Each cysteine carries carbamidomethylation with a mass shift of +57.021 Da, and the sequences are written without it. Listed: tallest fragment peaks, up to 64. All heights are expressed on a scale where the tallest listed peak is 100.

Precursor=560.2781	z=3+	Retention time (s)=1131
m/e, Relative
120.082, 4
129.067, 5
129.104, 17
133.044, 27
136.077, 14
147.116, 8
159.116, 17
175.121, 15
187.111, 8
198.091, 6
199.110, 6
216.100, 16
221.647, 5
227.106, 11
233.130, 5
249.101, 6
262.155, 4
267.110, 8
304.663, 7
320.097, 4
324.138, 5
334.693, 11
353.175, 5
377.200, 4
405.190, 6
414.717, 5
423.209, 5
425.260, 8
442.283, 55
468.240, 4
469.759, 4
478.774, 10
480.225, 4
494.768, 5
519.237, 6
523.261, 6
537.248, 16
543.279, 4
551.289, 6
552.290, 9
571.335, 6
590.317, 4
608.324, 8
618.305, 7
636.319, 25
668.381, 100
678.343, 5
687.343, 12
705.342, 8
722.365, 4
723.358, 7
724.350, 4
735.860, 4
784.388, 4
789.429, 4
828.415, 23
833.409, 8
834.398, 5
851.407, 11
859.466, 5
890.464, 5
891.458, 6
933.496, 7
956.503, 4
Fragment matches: {"y1": 175.12, "y4": 442.28, "y4^2+": 221.65, "y5": 571.34, "y6": 668.38, "y6^2+": 334.69, "y7": 828.42, "y13^2+": 678.34, "b2": 267.11, "b3": 324.14, "b4": 423.21, "b5": 480.23, "b6": 537.25, "b7": 636.32, "b8": 723.36, "b9": 851.41, "y4-NH3": 425.26, "b2-H2O": 249.10, "b4-H2O": 405.19, "b6-H2O": 519.24, "b7-H2O": 618.31, "b8-H2O": 705.34, "b8-H2O^2+": 353.18, "b9-H2O": 833.41, "a7": 608.32, "int(VS-CO)": 159.12, "int(VS)": 187.11, "int(SQ-H2O)": 198.09, "int(PE-CO)": 199.11, "int(SQ)": 216.10, "int(PE)": 227.11, "imm C(cam)": 133.04}
Likeliest peptide: EHGVGGVSQCPEPGLR
Certainty: near certain, 99%
Elemental formula: C69H111N23O24S; Calculated monoisotopic mass: 1677.7893 Da; Error: +13.8 ppm; Share of listed intensity explained: 70%; Backbone bonds with an ion: 12 of 15; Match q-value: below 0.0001; Protein match: 182 kDa tankyrase-1-binding protein (TNKS1BP1, Q9C0C2); Precursor neutral mass: 1677.812 Da; Residues whose order the peaks leave open: E1-H2, P13-L15

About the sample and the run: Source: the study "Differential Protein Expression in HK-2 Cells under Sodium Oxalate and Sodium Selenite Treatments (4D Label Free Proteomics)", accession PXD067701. In terms of species, the sample is from Homo sapiens. Sample details: strain: HK-2; material: cells; treatment: sodium oxalate. Peptides were generated by digestion with trypsin. The instrument in this experiment was Q Exactive; ions were fragmented by HCD.